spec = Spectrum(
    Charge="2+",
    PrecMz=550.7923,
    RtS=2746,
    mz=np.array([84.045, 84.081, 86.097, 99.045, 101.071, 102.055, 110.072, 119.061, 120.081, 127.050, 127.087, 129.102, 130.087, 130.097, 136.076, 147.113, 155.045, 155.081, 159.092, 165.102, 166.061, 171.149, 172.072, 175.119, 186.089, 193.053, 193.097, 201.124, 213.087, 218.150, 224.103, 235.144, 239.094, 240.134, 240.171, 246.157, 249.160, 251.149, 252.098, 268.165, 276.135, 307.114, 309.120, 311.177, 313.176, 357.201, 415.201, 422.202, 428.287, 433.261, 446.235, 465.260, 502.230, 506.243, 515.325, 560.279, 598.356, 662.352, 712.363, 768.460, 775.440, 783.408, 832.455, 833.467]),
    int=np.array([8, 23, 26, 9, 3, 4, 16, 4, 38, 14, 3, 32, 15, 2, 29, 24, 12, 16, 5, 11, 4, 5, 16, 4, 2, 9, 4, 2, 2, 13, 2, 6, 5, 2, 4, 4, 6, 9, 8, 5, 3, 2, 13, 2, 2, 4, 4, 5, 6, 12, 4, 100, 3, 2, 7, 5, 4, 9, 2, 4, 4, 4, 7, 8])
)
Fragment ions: 84.081 imm K-NH3, 86.097 imm L/I, 127.087 int(PG-CO), 129.102 y1-H2O, 130.087 y1-NH3, 147.113 y1, 155.045 b2-NH3, 155.081 int(PG), 172.072 b2, 201.124 y2-NH3, 218.150 y2, 249.160 y5-H2O++, 252.098 b3-NH3, 268.165 int(PGI), 309.120 b4-NH3, 415.201 int(PGIM[Oxidation]), 422.202 b5-NH3, 428.287 y4, 433.261 y9-CH4SO++, 465.260 y9++, 502.230 int(PGIM[Oxidation]S), 515.325 y5, 598.356 y6-CH4SO, 662.352 y6, 768.460 y8-CH4SO, 775.440 y7, 832.455 y8
Putative peptide: GNPGIM[Oxidation]SPLAK
Certainty: near certain
Mods: oxidation on M6
Elemental formula: C47H81N13O15S
Calculated monoisotopic mass: 1099.5696 Da
Error: +0.4 ppm
Bonds covered: 8 of 10
Source protein: AT-rich interactive domain-containing protein 5B (ARID5B, Q14865)
Observed mass: 1099.570 Da

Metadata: The biological material was derived from Homo sapiens. Conditions of this sample: strain: COLO320. The protease here was trypsin. The spectra were recorded with HCD fragmentation.